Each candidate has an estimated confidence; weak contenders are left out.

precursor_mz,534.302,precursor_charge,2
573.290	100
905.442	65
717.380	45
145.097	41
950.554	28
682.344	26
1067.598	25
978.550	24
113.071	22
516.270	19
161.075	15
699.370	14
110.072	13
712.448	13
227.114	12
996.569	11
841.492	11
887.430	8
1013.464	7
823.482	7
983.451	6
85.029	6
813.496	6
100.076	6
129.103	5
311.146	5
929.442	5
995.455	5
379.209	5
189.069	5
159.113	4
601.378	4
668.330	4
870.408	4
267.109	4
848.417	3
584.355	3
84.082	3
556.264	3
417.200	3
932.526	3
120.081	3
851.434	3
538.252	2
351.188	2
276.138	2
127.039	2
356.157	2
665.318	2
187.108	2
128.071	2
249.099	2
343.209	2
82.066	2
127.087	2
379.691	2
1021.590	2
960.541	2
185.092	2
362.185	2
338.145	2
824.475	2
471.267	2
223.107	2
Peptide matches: {"SVRQLKEHA": 0.99}
Modified residues: none | Chemical formula: C45H78N16O14 | Theoretical neutral mass: 1066.5883 Da | Share of listed intensity explained: 25% | Bonds covered: 7 of 8 | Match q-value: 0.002 | Source protein: Alpha-2-HS-glycoprotein (AHSG, P02765) | Protein positions: 101-109 | Protein's organism: Homo sapiens | Measured neutral mass: 1066.589 Da | Residues whose order the peaks leave open: S1-V2
What each peak is: [(227.114, "y2"), (356.157, "y3"), (187.108, "b2"), (343.209, "b3"), (471.267, "b4"), (584.355, "b5"), (712.448, "b6"), (841.492, "b7"), (978.550, "b8"), (338.145, "y3-18"), (823.482, "b7-18"), (960.541, "b8-18"), (159.113, "a2"), (813.496, "a7"), (950.554, "a8"), (1067.598, "parent"), (84.082, "imm K-17"), (110.072, "imm H")]

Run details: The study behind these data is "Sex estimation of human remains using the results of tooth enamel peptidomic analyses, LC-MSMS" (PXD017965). Sampled organism(s): Homo sapiens. The workflow contained no protease digestion step. The instrument in this experiment was Q Exactive.